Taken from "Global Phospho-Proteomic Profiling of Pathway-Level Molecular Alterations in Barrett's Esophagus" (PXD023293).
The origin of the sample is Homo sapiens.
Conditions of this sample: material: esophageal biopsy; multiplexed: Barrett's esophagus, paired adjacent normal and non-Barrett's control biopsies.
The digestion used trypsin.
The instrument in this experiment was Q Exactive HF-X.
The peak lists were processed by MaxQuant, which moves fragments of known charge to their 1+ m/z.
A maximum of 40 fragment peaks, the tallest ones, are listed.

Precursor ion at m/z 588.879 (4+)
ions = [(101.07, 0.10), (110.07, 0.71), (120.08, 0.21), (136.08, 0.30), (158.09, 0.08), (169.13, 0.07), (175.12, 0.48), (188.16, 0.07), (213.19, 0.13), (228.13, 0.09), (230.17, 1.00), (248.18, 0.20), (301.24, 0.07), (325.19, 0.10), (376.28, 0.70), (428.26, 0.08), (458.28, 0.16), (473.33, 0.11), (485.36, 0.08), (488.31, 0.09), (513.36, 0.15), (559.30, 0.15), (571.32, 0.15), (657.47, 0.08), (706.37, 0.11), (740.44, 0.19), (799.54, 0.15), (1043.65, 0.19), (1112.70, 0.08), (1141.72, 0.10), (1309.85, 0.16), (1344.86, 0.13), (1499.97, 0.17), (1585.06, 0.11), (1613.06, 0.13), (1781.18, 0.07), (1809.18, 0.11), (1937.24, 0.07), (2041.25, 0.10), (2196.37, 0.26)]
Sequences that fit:
1) [TMT6plex]-VEIK[TMT6plex]DVK[TMT6plex]LPVQLQR - 99%
Modifications: a TMT 6/10/11-plex tag on the N-terminus, a TMT 6/10/11-plex tag on K4 and a TMT 6/10/11-plex tag on K7 | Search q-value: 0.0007 | Protein match: Stomatin (STOM, P27105) | Location: 192-205 | Species: Homo sapiens | Order taken from the database: V1-E2, I3-D5, V6-K7, P9-V10, L12-Q13
Fragment ions:
101.07,imm. Q
158.09,y1-NH3
175.12,y1
230.17,intact tag
301.24,a1
325.19,int. PVQ
458.28,b2
740.44,y6
1043.65,b5
1309.85,y9
1499.97,b7
1585.06,a8
1613.06,b8
1781.18,a10
1809.18,b10
1937.24,b11